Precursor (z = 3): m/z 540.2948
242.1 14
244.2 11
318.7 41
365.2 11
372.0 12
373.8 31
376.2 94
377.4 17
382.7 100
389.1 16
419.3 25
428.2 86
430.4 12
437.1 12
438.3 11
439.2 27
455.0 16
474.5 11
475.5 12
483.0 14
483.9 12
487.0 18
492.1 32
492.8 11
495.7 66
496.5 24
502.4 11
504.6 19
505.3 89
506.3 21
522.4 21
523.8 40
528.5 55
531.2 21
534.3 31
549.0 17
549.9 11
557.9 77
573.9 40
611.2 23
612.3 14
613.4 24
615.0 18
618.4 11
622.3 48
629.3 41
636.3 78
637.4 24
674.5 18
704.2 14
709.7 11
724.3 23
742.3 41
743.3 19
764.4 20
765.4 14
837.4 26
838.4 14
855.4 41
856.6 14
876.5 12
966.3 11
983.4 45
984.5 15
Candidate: EAASNGVLIQMEK[+229.1629]
Match confidence: very high, 99%
Next best: none
Modified residues: a TMT 6/10/11-plex tag on K13 | Formula: C66[13C]4H120N17[15N]O23S | Precursor error: +1.6 ppm | Backbone bonds with an ion: 8 of 12 | Protein match: Cerebellin-1 (CBLN1, P23435) | Neutral mass: 1617.863 Da | Stretches of unproven order: E1-A3, S4-N5, G6-V7
Labelled peaks: 376.2 [y1], 505.3 [y2], 636.3 [y3], 318.7 [y3++], 764.4 [y4], 382.7 [y4++], 439.2 [y5++], 495.7 [y6++], 573.9 [y8++], 674.5 [y10++], 629.3 [b7], 742.3 [b8], 855.4 [b9], 428.2 [b9++], 983.4 [b10], 492.1 [b10++], 557.9 [b11++], 622.3 [b12++], 611.2 [b7-H2O], 724.3 [b8-H2O], 837.4 [b9-H2O], 419.3 [b9-H2O++], 613.4 [b12-H2O++], 534.3 [parent-H2O+++], 377.4 [y1 isotope], 506.3 [y2 isotope], 637.4 [y3 isotope], 743.3 [b8 isotope], 838.4 [b9-H2O isotope], 856.6 [b9 isotope], 984.5 [b10 isotope]

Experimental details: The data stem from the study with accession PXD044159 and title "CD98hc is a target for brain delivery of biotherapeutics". This sample is of Homo sapiens origin. Digest: trypsin. Tandem mass spectra were obtained on Orbitrap Fusion by means of CID fragmentation. Fragment masses are of low resolution, good to about 0.5 m/z.